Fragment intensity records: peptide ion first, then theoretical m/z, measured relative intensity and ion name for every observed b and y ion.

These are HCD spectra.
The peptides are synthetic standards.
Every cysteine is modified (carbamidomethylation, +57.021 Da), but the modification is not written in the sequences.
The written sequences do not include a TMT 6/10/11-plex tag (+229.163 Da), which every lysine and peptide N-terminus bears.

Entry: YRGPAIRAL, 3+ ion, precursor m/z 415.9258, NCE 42
132.102: 397 (y1)
203.139: 156 (y2)
275.171: 590 (b2^2)
303.682: 229 (b3^2)
320.711: 72 (y6^2)
352.208: 180 (b4^2)
359.240: 710 (y3)
387.727: 999 (b5^2)
393.234: 698 (b1)
427.272: 72 (y8^2)
444.269: 313 (b6^2)
472.324: 481 (y4)
543.361: 879 (y5)
549.335: 60 (b2)
606.356: 12 (b3)
640.414: 289 (y6)
697.436: 409 (y7)
703.409: 72 (b4)
774.446: 108 (b5)
887.530: 36 (b6)

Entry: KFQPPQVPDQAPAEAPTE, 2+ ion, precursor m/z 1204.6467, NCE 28
249.108: 60 (y2)
346.161: 579 (y3)
417.198: 230 (y4)
546.241: 20 (y5)
587.428: 80 (b1)
714.330: 739 (y7)
734.497: 80 (b2)
748.437: 210 (b9^2)
785.368: 130 (y8)
812.467: 190 (b10^2)
847.985: 739 (b11^2)
862.555: 679 (b3)
896.512: 50 (b12^2)
913.426: 50 (y9)
932.030: 180 (b13^2)
959.608: 50 (b4)
996.551: 579 (b14^2)
1032.070: 999 (b15^2)
1080.596: 20 (b16^2)
1125.506: 310 (y11)
1131.120: 70 (b17^2)
1184.719: 140 (b6)
1224.574: 30 (y12)
1283.788: 649 (b7)
1495.867: 70 (b9)
1546.738: 70 (y15)
1623.926: 50 (b10)
1694.963: 150 (b11)

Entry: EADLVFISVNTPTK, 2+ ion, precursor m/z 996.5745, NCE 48
359.213: 310 (b1)
376.276: 170 (y1)
430.250: 120 (b2)
477.323: 40 (y2)
545.277: 999 (b3)
574.376: 120 (y3)
658.361: 280 (b4)
675.424: 20 (y4)
757.429: 160 (b5)
904.498: 50 (b6)

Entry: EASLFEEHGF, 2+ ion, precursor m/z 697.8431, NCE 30
166.086: 20 (y1)
223.108: 50 (y2)
359.213: 170 (b1)
360.167: 999 (y3)
430.250: 110 (b2)
489.209: 180 (y4)
517.282: 210 (b3)
586.793: 809 (b8^2)
615.304: 599 (b9^2)
618.252: 60 (y5)
630.366: 509 (b4)
765.320: 30 (y6)
777.434: 350 (b5)
906.477: 480 (b6)
1035.520: 879 (b7)